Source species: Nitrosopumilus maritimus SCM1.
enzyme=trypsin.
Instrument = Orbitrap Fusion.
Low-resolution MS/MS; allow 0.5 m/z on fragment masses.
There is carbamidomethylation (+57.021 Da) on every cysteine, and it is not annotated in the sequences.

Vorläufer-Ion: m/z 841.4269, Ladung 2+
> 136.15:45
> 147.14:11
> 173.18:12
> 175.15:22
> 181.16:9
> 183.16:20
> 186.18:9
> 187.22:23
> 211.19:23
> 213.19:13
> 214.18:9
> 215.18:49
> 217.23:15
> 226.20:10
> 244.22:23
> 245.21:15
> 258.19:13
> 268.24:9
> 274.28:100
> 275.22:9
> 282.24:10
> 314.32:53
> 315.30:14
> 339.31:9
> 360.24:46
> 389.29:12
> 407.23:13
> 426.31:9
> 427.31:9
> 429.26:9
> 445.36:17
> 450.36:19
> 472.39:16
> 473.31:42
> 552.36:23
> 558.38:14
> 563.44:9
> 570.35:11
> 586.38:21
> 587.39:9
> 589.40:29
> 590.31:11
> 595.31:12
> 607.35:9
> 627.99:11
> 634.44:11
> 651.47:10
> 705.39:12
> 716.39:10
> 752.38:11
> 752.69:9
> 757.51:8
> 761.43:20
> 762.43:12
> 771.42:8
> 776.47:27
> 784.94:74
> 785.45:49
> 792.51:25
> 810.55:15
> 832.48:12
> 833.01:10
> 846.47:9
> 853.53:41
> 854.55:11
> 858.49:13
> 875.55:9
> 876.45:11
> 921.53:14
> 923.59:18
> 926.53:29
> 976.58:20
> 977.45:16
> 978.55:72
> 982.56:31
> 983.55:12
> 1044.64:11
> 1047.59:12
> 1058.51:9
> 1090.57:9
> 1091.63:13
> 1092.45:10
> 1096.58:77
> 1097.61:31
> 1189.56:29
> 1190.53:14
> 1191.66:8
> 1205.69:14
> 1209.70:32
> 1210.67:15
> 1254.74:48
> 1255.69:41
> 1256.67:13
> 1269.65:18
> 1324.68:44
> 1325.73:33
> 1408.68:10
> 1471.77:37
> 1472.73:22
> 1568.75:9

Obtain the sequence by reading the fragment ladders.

Precursor at m/z 841.4269 and 2+, hence neutral mass 1680.839 Da.

y series, C-terminal end first, starting from the mass of water plus a proton (19.018):
y1 175.15: +156.13 = R
y2 274.28: +99.13 = V
y3 389.29: +115.01 = D
y4 552.36: +163.07 = Y
y5 651.47: +99.11 = V
y6 752.38: +100.91 = T
y7 853.53: +101.15 = T
y8 982.56: +129.03 = E
y9 1096.58: +114.02 = N
y10 1209.70: +113.12 = L/I
y11 1324.68: +114.98 = D
y12 1471.77: +147.09 = F
y13 1568.75: +96.98 = P
From the last y ion to the intact peptide (MH+): 113.10 = L/I

b ions, from the N-terminus, starting at a proton (1.007):
b2 211.19: +210.18 = a mass that would fit L/I + P
b4 473.31: +262.12 = a mass that would fit D + F, or D + M(+15.99), or M + M, or V + Y
b5 586.38: +113.07 = L/I
b(n) 1408.68: +822.30 = a gap, left open
Final b -> MH+ less water: 255.16 = a mass that would fit R + V

The matched peptide reads IPFDINETTVYDVR and has a calculated mass of 1680.836 Da. Caveat: nothing in these steps tells L from I.

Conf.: 0.99
Annotation:
136.15,imm(Y)
175.15,y1
183.16,a2
211.19,b2
274.28,y2
389.29,y3
427.31,y7²⁺
445.36,a4
473.31,b4
552.36,y4
558.38,a5
586.38,b5
587.39,b5 M+1
651.47,y5
752.38,y6
784.94,y13²⁺
832.48,precursor-H2O²⁺
853.53,y7
854.55,y7 M+1
982.56,y8
983.55,y8 M+1
1096.58,y9
1097.61,y9 M+1
1209.70,y10
1210.67,y10 M+1
1324.68,y11
1325.73,y11 M+1
1408.68,b12
1471.77,y12
1472.73,y12 M+1
1568.75,y13